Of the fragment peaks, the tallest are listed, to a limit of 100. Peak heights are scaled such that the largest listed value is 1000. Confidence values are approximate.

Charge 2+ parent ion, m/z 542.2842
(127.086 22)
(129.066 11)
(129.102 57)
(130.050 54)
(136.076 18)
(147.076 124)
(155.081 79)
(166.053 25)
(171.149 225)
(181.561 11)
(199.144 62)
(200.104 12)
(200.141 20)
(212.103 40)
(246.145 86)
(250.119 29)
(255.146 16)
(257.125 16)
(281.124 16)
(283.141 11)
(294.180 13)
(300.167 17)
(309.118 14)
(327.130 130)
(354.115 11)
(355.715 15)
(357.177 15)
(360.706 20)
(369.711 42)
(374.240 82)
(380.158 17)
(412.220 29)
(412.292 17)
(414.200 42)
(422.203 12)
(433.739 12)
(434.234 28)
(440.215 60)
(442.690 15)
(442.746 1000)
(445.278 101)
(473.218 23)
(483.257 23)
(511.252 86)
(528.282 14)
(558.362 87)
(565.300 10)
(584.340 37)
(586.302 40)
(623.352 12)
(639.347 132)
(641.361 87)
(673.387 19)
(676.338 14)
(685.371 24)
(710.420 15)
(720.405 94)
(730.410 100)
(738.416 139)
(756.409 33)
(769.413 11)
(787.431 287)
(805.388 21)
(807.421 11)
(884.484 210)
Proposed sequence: AGAGAAVIAM[+15.9949]VH
ID confidence: probable
Modifications: oxidation on M10
Molecular formula: C46H78N14O14S
Mass error: -0.4 ppm
Matched intensity: 4%
Cleavages seen: 8 of 11
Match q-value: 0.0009
Species: Homo sapiens
Measured neutral mass: 1082.554 Da
Residues whose order the peaks leave open: A1-G2, A9-M10, V11-H12
Annotated peaks: 129.066 = b2 | 200.104 = b3 | 255.146 = y2 | 257.125 = b4 | 473.218 = y4 | 586.302 = y5 | 685.371 = y6 | 756.409 = y7

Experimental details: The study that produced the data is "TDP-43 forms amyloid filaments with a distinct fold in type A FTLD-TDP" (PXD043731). organism=Homo sapiens. The proteins underwent chymotrypsin digestion. Instrument: Orbitrap Eclipse; fragmentation: HCD.